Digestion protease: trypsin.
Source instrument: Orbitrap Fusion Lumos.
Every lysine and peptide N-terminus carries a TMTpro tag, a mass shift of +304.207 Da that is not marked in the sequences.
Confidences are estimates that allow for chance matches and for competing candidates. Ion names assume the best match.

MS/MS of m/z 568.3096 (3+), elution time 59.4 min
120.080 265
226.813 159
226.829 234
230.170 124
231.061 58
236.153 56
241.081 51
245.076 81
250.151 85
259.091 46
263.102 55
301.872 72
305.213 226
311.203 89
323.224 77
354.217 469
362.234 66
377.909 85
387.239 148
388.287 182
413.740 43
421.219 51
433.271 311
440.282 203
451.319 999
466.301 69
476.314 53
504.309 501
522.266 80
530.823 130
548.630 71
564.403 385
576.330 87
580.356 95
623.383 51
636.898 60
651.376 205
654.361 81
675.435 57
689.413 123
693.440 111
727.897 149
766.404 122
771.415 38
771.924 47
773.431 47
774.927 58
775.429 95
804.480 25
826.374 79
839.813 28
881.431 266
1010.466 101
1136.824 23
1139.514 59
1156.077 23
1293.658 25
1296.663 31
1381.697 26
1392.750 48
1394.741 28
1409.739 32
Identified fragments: y1 (451.319), y2 (564.403), y3 (693.440), b1 (433.271), b2 (504.309), b3 (651.376), b4 (766.404), b5 (881.431), b6 (1010.466), b7 (1139.514), y3-H2O (675.435), y4-H2O (804.480), a2 (476.314), a3 (623.383), int. DD (231.061), int. EE-H2O (241.081), int. DE (245.076), int. EE (259.091), int. FD (263.102), imm(F) (120.080), tag ion (305.213)
Peptide call: QAFDDEELK
Est. probability: 99%
Modifications: only the fixed ones
Intensity explained: 52%
Backbone bonds with an ion: 8 of 8
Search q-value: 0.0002
Observed mass: 1701.907 Da